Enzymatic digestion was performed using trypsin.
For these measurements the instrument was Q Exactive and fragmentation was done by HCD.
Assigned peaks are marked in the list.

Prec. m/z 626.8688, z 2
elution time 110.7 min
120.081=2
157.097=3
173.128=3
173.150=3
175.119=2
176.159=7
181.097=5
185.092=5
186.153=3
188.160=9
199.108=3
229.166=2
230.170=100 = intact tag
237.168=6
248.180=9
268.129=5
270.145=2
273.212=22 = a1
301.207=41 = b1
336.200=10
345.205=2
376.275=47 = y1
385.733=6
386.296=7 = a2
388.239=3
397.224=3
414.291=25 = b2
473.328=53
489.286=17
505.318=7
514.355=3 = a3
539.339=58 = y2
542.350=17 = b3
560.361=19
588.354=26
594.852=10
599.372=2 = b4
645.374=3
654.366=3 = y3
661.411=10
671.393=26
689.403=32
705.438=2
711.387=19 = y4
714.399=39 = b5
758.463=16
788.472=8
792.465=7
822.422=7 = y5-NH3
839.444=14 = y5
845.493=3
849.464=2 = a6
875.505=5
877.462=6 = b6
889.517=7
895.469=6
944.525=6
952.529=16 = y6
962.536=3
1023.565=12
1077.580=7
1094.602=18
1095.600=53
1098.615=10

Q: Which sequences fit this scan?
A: (tmt)-ALQGDYK(tmt)
Confidence: 99%